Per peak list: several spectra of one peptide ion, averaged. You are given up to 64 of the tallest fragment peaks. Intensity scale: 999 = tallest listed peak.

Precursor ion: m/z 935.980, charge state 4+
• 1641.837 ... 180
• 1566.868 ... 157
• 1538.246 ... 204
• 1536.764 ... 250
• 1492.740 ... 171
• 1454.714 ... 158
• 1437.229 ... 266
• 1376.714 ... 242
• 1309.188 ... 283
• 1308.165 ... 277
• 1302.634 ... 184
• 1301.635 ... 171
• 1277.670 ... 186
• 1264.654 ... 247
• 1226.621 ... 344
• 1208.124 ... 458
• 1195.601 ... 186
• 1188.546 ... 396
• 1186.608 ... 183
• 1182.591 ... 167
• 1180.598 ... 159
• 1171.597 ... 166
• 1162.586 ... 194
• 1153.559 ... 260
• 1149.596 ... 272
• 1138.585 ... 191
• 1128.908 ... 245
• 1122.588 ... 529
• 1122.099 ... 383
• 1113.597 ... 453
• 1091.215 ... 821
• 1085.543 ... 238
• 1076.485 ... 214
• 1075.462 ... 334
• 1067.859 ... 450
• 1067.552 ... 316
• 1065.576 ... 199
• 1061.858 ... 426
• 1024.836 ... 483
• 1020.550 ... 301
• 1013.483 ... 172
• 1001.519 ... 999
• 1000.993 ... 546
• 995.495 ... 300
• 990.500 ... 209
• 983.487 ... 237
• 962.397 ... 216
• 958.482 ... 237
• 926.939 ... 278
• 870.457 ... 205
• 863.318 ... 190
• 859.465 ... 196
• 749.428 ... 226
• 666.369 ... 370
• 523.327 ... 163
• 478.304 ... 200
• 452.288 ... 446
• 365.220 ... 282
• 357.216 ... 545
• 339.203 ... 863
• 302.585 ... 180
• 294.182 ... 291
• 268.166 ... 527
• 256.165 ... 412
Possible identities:
1. ALATIAQAQEESLGDNKPADDLLNLEGVDRDLAFK (confidence 0.99)
Molecular formula: C161H262N44O58; Theoretical neutral mass: 3739.8905 Da; Intensity explained: 51%; Species: Escherichia coli
Annotation: b3 256.165 | y2 294.182 | b4-H2O 339.203 | b4 357.216 | y3 365.220 | b5-H2O 452.288 | y4 478.304 | b6-H2O 523.327 | y6 749.428 | y15 2+ 859.465 | y26 3+ 958.482 | y9 1020.550 | y28 3+ 1024.836 | y29 3+ 1067.552 | y30 3+ 1091.215 | y20-NH3 2+ 1113.597 | y20 2+ 1122.099 | y20 2+ M+1 1122.588 | y31 3+ 1128.908 | y10 1149.596 | y32 3+ 1162.586 | b12-H2O 1195.601 | y22 2+ 1208.124 | y23 2+ 1264.654 | y24 2+ 1308.165 | y12 1376.714 | y26 2+ 1437.229 | y27-NH3 2+ 1492.740 | y28 2+ 1536.764

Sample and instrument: Species sampled: Escherichia coli. Fragmentation technique: HCD.